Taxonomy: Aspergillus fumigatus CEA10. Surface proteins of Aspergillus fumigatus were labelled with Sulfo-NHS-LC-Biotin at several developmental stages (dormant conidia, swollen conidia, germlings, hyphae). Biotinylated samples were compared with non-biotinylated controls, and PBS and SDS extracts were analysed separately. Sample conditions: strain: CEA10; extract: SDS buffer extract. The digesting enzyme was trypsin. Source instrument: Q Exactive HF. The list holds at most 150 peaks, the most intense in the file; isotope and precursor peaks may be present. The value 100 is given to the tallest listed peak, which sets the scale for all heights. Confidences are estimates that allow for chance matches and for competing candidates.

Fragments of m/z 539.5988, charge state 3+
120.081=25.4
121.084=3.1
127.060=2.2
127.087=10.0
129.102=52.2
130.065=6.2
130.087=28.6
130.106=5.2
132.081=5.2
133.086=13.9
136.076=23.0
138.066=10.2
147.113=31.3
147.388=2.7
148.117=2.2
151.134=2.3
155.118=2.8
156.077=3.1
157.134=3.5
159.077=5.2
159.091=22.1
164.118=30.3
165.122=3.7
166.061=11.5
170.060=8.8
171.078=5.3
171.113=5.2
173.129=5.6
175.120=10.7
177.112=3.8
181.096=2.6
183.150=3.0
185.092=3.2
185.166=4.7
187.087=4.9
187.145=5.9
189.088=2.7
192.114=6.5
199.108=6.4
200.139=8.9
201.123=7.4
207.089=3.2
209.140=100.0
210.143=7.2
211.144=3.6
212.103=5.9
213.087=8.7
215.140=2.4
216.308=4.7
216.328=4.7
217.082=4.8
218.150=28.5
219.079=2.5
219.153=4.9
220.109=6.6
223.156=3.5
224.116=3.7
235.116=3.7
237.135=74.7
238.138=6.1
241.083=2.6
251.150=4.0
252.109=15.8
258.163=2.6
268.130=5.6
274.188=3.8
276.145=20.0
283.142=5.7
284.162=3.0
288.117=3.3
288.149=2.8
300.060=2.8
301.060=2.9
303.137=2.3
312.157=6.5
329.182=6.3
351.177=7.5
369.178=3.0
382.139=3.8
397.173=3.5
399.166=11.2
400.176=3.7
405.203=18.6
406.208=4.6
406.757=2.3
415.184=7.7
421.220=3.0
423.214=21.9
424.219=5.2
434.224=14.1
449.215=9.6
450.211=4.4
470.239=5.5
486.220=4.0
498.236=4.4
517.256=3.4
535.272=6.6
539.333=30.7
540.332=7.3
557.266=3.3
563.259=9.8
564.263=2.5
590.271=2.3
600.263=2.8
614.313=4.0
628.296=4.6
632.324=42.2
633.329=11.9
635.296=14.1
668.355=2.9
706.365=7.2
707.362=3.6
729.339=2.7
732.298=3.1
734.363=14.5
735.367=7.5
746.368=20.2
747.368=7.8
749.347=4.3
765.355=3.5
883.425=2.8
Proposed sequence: HVWPDVHNPTSEAK, probability 99%
Modified residues: none
Precursor mass error: +0.2 ppm
Share of listed intensity explained: 65%
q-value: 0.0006
Source protein: Nephrocystin 3-like N-terminal domain-containing protein (KXV57_000471, A0A9P8N8D5)
Taxon: Aspergillus fumigatus
Order not shown by the fragments: H1-V2, P4-D5, S11-E12
Explained peaks: y1-H2O 129.102; y1-NH3 130.087; y1-H2O 13C 130.106; y1 147.113; y1 13C 148.117; imm. W 159.091; TS-H2O internal 171.078; PT-CO internal 171.113; PT-H2O internal 181.096; PD-CO internal 185.092; TS internal 189.088; PT internal 199.108; y2-H2O 200.139; y2-NH3 201.123; a2 209.140; a2 13C 210.143; NP internal 212.103; PD internal 213.087; SE internal 217.082; y2 218.150; y2 13C 219.153; HN-CO internal 224.116; b2 237.135; b2 13C 238.138; HN internal 252.109; SEA internal 288.117; PDV internal 312.157; y3-H2O 329.182; VHN internal 351.177; WPD internal 399.166; b3-H2O 405.203; b3-H2O 13C 406.208; PTSE internal 415.184; b3 423.214; b3 13C 424.219; y4 434.224; PDVH internal 449.215; HNPT internal 450.211; PTSEA internal 486.220; VWPD internal 498.236; y5-H2O 517.256; y5 535.272; PDVHN internal 563.259; PDVHN internal 13C 564.263; y6-H2O 614.313; y6 632.324; y6 13C 633.329; b5 635.296; a6 706.365; a6 13C 707.362; y7-NH3 729.339; b6 734.363; b6 13C 735.367; y7 746.368; y7 13C 747.368; y8 883.425